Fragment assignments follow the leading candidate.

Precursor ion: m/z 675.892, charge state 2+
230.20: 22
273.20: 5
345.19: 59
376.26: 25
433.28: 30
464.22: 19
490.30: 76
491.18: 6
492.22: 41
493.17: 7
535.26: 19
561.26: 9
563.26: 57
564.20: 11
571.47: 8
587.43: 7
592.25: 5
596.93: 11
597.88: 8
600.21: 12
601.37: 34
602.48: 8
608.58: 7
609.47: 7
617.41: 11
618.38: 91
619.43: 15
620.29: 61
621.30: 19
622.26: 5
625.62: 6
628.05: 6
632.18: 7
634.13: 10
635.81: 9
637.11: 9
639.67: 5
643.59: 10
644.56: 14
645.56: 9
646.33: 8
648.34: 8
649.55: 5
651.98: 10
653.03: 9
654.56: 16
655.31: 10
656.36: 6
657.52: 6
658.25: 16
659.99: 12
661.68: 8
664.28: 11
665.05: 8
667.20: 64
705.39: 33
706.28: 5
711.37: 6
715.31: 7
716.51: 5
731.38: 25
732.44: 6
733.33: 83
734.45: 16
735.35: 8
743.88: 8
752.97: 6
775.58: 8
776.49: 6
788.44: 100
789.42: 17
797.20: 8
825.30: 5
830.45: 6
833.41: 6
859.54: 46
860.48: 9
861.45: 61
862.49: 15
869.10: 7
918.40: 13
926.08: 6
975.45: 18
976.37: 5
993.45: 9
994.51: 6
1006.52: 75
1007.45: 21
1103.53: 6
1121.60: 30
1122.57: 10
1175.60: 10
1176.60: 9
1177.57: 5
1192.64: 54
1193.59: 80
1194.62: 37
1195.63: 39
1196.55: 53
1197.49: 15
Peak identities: b1 = 345.19, y1 = 376.26, y2 = 433.28, a2 = 464.22, y3 = 490.30, y3+i = 491.18, b2 = 492.22, b2+i = 493.17, a3 = 535.26, b3 = 563.26, b3+i = 564.20, y4 = 618.38, y4+i = 619.43, b4 = 620.29, b4+i = 621.30, p-H2O(2+) = 667.20, b5-H2O = 715.31, y5 = 731.38, y5+i = 732.44, b5 = 733.33, b5+i = 734.45, y6 = 788.44, y6+i = 789.42, a6 = 833.41, y7 = 859.54, y7+i = 860.48, b6 = 861.45, b6+i = 862.49, b7 = 918.40, b8 = 975.45, b8+i = 976.37, y8 = 1006.52, y8+i = 1007.45
Proposed peptides:
* (+229.16)-DFAGIQGGK(+229.16) [0.99]
Modified residues: a TMT 6/10/11-plex tag on the N-terminus and a TMT 6/10/11-plex tag on K9
Formula: C55[13C]8H101N13[15N]2O17
Monoisotopic mass: 1349.7709 Da
Explained intensity: 57%
Bond coverage: 8 of 8
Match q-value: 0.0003
Neutral mass: 1349.769 Da
Order taken from the database: none

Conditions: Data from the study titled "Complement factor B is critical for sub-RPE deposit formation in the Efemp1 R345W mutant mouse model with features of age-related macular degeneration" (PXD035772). The analysed material came from Mus musculus. The proteins had been digested by trypsin. Acquired on Orbitrap Fusion Lumos with CID. Low-resolution MS/MS; allow 0.5 m/z on fragment masses.